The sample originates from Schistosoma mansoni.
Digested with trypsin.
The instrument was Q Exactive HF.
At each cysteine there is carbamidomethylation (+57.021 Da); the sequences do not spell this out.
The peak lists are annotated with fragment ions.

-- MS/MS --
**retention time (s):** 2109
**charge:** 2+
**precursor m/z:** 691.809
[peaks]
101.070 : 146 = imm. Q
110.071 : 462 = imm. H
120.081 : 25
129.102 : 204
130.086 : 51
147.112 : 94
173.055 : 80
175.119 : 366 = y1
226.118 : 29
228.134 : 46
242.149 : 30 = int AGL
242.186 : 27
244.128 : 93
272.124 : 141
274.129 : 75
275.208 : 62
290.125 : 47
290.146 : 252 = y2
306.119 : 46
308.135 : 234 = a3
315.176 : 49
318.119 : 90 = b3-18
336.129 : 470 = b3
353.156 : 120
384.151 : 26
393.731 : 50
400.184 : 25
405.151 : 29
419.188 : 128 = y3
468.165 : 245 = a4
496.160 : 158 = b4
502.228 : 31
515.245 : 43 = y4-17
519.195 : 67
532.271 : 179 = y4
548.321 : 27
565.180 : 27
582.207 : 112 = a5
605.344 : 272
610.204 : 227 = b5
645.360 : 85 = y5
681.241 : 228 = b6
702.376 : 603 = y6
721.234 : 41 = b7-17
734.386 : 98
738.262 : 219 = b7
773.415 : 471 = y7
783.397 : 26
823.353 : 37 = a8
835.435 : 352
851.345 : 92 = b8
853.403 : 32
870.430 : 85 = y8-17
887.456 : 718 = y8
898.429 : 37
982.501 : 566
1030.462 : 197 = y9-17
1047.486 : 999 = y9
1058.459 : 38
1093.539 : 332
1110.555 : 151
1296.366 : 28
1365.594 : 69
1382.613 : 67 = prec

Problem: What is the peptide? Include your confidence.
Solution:
- [Gln->pyro-Glu]-QSHCNAGLLEDR (near certain, 99%)
Likely also present: DGVQFTEGCIKK/2 at m/z 691.34, with y1 147.112, b2 173.055, b3 272.124, y2 275.208, b4 400.184, y4 548.321, y5 605.344, y6 734.386, y7 835.435, y8 982.501, y9 1110.555